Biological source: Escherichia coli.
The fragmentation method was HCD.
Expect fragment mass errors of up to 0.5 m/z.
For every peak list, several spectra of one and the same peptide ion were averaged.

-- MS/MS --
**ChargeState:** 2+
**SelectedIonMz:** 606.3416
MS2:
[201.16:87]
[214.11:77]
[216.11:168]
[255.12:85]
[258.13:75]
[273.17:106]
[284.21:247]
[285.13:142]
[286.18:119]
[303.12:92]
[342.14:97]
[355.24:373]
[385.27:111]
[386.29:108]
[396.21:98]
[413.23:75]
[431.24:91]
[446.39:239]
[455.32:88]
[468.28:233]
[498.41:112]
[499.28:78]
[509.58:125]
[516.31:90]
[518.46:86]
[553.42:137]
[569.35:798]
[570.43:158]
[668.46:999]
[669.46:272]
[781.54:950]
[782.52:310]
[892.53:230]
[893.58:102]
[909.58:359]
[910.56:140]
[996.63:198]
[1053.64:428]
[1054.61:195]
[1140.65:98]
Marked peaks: b3 at 216.11, b4 at 303.12, b5-H2O at 413.23, b5 at 431.24, y8-H2O²⁺ at 446.39, y8²⁺ at 455.32, y4 at 468.28, a6 at 516.31, y10-H2O²⁺ at 518.46, y5 at 569.35, y5 M+1 at 570.43, y6 at 668.46, y6 M+1 at 669.46, y7 at 781.54, y7 M+1 at 782.52, y8-NH3 at 892.53, y8-NH3 M+1 at 893.58, y8 at 909.58, y8 M+1 at 910.56, y9 at 996.63, y10 at 1053.64, y10 M+1 at 1054.61, y11 at 1140.65
Likeliest peptide: ASGSQLVTL[Label:13C(6)]AMK
ID confidence: very strong
Modified residues: a heavy SILAC label on L9
Formula: C45[13C]6H92N14O17S
Calculated mass: 1210.6687 Da
Bonds covered: 8 of 11
Order not shown by the fragments: L9-K12